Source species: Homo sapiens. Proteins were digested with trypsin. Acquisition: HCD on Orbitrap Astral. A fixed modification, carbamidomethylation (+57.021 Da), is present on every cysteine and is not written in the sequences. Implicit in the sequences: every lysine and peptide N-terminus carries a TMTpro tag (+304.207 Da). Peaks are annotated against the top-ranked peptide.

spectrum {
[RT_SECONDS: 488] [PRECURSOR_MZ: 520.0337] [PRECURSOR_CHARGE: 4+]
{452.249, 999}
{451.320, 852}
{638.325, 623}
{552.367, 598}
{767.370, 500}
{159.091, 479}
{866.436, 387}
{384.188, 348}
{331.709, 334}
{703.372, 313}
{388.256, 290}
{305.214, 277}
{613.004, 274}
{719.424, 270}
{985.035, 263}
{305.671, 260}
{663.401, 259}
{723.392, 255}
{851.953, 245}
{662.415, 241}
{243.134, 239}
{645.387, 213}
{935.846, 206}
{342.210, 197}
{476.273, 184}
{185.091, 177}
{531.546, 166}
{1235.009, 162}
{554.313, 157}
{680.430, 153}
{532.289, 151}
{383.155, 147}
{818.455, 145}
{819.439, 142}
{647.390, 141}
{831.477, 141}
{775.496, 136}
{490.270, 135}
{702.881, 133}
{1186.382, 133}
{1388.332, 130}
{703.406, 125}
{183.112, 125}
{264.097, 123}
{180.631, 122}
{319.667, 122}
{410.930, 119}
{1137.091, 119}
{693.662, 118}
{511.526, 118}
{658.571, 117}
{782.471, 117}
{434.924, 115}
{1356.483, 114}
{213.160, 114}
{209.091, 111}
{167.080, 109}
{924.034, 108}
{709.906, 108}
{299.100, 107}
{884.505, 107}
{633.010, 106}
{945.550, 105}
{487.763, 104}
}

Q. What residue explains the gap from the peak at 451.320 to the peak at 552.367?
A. The residue matching the gap of 101.047 is threonine (T), residue mass 101.048.

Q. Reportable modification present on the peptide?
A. Yes. What should be reported: oxidation on M1.

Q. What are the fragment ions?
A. 451.320 is y1+ | 552.367 is y2+ | 680.430 is y3+ | 452.249 is b1+ | 638.325 is b2+ | 767.370 is b3+ | 866.436 is b4+ | 662.415 is y3-H2O+ | 663.401 is y3-NH3+ | 331.709 is y3-H2O++ | 476.273 is y6-H2O++ | 703.372 is b3-CH4SO+ | 159.091 is W immonium | 305.214 is cleaved tag

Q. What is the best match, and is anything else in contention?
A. M(+15.99)WEVLESTTQTK
Confidence in the match: 99%

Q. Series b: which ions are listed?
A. b1, b2, b3 and b4.